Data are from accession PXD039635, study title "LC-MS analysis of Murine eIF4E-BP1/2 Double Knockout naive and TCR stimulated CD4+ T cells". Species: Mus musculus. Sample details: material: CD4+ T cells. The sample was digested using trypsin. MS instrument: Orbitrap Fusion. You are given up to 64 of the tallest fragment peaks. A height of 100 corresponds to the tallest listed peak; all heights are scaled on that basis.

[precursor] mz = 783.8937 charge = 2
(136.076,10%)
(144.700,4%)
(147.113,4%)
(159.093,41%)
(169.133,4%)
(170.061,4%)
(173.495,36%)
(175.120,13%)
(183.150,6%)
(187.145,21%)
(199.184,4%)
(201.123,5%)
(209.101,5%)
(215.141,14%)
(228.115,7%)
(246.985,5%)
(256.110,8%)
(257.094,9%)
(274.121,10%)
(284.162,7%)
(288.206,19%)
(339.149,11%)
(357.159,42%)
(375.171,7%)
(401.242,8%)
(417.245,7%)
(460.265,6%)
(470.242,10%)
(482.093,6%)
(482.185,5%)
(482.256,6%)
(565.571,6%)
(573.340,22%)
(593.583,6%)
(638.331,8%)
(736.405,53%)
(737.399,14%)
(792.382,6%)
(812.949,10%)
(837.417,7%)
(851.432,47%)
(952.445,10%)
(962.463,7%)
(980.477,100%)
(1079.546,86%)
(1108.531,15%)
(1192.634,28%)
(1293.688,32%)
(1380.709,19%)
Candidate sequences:
* WSTLVEDYGVELR (near certain)
Modified residues: none
Chemical formula: C71H107N17O23
Theoretical neutral mass: 1565.7726 Da
Matched intensity: 75%
Bonds covered: 11 of 12
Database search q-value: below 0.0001
Protein match: 26S proteasome non-ATPase regulatory subunit 12 (Psmd12, Q9D8W5)
Taxon: Mus musculus
Measured neutral mass: 1565.773 Da
Order not fixed by the main ion series: G9-V10
Ions assigned: 175.12 (y1); 288.21 (y2); 417.25 (y3); 573.34 (y5); 736.41 (y6); 851.43 (y7); 980.48 (y8); 1079.55 (y9); 1192.63 (y10); 1293.69 (y11); 1380.71 (y12); 274.12 (b2); 375.17 (b3); 962.46 (y8-H2O); 638.33 (y11-H2O 2+); 256.11 (b2-H2O); 357.16 (b3-H2O); 470.24 (b4-H2O); 187.15 (int. TL-CO); 215.14 (int. TL); 401.24 (int. STLV); 136.08 (imm Y); 159.09 (imm W)